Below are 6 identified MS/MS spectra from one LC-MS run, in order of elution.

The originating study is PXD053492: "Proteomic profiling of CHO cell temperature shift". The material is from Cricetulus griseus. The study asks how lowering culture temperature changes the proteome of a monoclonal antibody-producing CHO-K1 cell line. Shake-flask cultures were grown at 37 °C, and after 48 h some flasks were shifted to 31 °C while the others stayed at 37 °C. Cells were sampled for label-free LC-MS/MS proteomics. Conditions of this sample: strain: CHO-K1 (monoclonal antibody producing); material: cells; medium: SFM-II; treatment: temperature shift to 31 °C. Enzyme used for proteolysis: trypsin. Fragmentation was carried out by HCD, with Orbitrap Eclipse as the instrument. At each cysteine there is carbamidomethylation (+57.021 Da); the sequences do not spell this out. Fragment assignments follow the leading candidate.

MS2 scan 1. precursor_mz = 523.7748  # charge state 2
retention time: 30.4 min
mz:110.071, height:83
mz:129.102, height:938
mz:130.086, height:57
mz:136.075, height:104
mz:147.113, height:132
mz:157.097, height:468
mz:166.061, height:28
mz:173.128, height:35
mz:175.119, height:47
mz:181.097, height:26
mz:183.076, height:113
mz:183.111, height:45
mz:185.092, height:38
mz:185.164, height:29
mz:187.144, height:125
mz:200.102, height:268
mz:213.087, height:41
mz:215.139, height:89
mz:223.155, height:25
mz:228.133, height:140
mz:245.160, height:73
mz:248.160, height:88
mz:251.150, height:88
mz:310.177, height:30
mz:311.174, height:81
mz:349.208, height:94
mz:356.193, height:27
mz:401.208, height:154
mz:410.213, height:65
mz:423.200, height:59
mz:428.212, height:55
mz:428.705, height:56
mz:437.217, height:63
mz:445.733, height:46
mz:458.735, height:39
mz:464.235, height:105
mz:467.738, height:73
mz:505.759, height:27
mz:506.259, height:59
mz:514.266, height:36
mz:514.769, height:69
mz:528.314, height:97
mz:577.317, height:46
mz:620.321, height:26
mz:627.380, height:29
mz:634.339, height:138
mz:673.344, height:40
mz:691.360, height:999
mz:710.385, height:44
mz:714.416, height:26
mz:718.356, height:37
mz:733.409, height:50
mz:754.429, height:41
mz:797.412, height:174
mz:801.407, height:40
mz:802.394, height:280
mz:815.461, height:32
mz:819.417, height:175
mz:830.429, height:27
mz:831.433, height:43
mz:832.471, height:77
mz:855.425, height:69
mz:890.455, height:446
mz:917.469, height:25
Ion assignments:
y1	147.113
y2	248.160
y3	349.208
y4	464.235
y5	577.317
y6	634.339
y7	691.360
y8	819.417
y8++	410.213
y9	890.455
y9++	445.733
b2	157.097
b3	228.133
b4	356.193
y1-NH3	130.086
y7-H2O	673.344
y8-H2O	801.407
y8-NH3	802.394
y8-H2O++	401.208
y9-NH3++	437.217
a2	129.102
prec-H2O++	514.769
internal-AQ	200.102
Potential peptides:
* GVAQGGLDTTK: confident, 99%
Matched intensity: 68%

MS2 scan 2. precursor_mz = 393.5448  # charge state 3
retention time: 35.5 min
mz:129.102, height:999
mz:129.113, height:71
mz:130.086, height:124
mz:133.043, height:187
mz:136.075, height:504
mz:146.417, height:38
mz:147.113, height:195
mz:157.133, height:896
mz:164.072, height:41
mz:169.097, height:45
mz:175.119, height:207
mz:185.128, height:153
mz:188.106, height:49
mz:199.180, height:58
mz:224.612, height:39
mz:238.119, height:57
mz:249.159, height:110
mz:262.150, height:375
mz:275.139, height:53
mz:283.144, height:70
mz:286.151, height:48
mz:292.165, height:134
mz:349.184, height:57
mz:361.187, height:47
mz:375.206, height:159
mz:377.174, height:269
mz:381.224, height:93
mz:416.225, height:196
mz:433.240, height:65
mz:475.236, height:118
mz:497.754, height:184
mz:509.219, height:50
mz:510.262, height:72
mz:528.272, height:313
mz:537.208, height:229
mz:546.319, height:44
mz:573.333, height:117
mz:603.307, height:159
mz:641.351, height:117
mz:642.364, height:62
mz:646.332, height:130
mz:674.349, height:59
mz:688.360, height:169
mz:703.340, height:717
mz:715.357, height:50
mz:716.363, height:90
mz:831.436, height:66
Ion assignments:
y1	147.113
y3	375.206
y3++	188.106
y5++	275.139
y6	646.332
y7	703.340
y8	831.436
y8++	416.225
y9++	497.754
b2	185.128
y1-H2O	129.102
y1-NH3	130.086
a2	157.133
internal-YK	292.165
internal-YKG	349.184
imm(Y)	136.075
Potential peptides:
* AIYKGPSSPMK: confident, 99%
Matched intensity: 57%

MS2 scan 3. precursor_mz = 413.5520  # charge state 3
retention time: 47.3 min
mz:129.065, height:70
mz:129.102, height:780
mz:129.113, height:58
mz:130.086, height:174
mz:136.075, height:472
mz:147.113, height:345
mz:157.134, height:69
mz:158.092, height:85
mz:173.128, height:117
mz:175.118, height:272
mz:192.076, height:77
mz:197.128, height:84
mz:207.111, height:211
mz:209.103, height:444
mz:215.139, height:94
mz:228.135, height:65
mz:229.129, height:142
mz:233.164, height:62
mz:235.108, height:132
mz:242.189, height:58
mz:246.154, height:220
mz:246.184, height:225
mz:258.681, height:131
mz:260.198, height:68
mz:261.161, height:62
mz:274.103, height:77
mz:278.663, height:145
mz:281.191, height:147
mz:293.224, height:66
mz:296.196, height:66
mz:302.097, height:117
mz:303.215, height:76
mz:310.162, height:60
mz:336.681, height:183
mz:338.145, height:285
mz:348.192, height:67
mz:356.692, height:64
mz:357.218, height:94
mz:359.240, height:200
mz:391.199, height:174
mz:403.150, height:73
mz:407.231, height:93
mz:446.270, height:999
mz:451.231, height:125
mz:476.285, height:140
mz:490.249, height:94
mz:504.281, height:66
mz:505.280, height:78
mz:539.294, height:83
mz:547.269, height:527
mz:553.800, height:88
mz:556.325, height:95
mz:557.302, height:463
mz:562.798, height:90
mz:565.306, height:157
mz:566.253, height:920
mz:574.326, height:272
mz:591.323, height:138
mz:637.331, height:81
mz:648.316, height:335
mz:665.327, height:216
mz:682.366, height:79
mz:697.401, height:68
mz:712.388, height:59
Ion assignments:
y1	175.118
y2	246.154
y3	359.240
y4	446.270
y5	574.326
b2	209.103
b3	338.145
b4	451.231
b5	566.253
b6	665.327
y1-NH3	158.092
y2-NH3	229.129
y5-H2O	556.325
y5-NH3	557.302
y5-H2O++	278.663
a6	637.331
internal-VQ	228.135
imm(R)	129.113
Potential peptides:
* AHEIDVQSIAR: confident, 99%
Matched intensity: 44%

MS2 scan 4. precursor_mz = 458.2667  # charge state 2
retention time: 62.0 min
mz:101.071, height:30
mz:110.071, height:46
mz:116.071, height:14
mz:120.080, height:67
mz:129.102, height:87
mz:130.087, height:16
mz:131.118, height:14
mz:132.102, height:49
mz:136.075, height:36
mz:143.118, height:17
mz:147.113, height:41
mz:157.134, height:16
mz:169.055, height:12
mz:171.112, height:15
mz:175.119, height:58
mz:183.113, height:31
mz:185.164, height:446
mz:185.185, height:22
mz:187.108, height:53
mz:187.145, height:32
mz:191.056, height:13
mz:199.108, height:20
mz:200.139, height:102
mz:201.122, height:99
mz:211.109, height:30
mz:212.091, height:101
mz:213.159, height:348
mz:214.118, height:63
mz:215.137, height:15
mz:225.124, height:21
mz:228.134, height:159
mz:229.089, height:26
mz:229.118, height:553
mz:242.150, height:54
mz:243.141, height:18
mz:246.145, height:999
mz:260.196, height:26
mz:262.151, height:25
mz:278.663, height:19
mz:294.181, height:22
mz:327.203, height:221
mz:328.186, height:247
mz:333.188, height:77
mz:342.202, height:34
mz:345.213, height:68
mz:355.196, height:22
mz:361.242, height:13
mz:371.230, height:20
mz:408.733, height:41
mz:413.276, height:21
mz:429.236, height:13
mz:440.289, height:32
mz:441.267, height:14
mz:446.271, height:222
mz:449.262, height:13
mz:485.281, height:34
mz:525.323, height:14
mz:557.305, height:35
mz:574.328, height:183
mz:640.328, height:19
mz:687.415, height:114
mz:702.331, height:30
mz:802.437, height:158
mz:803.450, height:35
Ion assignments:
y1	175.119
y2	262.151
y3	333.188
y4	446.271
y5	574.328
y6	687.415
y7	802.437
b2	229.118
b3	342.202
y5-NH3	557.305
y5-H2O++	278.663
b2-H2O	211.109
a2	201.122
prec-H2O++	449.262
imm(Q)	101.071
Potential peptides:
* LDIQLASR: confident, 99%
Matched intensity: 30%
Protein's organism: Cricetulus griseus

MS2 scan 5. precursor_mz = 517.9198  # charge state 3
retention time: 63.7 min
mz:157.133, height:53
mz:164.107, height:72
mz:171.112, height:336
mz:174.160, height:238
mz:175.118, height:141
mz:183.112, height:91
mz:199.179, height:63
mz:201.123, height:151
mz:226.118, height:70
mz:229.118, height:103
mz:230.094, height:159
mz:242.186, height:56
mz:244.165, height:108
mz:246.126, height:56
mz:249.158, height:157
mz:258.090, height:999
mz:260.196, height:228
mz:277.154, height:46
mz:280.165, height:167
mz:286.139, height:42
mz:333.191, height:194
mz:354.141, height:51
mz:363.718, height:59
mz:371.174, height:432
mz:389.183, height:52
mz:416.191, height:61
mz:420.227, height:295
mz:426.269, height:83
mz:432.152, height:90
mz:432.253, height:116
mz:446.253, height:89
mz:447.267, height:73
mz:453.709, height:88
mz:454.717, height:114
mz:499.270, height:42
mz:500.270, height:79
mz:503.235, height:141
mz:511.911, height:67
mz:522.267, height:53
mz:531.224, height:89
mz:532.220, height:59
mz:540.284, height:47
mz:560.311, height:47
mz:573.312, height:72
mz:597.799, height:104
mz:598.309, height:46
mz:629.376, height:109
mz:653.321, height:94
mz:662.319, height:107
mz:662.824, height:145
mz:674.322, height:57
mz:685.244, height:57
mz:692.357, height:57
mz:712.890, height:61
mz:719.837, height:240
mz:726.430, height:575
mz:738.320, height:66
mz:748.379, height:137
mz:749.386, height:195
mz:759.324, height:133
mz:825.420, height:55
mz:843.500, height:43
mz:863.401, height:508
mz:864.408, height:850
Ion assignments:
y1	175.118
y5	629.376
y6	726.430
y6++	363.718
y7++	432.253
y9++	540.284
y10++	597.799
y11++	662.319
y12++	719.837
b2	229.118
y11-H2O++	653.321
a2	201.123
prec-H2O+++	511.911
internal-SEH	354.141
y11++ 13C	662.824
Potential peptides:
* LDEDSEHPPMILR: confident, 99%
Matched intensity: 22%

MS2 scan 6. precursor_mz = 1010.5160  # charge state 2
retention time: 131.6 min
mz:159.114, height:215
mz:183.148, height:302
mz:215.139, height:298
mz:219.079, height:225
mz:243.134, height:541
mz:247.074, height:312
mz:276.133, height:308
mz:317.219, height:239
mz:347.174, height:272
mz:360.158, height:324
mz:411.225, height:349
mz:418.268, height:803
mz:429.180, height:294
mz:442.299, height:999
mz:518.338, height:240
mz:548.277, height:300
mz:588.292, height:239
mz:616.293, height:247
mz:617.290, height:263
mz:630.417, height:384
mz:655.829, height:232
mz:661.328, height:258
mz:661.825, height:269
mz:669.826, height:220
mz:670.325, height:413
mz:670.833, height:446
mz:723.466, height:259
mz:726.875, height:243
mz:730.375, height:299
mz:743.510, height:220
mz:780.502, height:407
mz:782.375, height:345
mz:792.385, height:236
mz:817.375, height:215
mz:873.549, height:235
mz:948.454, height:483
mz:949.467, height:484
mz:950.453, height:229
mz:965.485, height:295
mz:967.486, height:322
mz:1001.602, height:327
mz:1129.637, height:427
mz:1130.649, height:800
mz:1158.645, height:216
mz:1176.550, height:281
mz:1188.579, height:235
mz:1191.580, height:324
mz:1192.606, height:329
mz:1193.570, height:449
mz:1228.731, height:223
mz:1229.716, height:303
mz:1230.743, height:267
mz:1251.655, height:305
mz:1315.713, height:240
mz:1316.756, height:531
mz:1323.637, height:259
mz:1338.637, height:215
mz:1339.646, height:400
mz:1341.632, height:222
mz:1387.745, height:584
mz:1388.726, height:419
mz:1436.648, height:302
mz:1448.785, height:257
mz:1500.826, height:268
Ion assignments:
y4	442.299
y8	780.502
y13	1387.745
y14	1500.826
b2	247.074
b3	360.158
a2	219.079
Potential peptides:
* DMLCITEETFGPLAPVVK: probable, 90%
Matched intensity: 15%
Another precursor seems to contribute: QFAPIHAEAPEFIEMSVEQEILVTGIK/3 at m/z 1009.51, with b2 276.133, y3 317.219, y4 418.268, y6 630.417, b9 965.485, y10 1129.637, b11 1191.580, b12 1338.637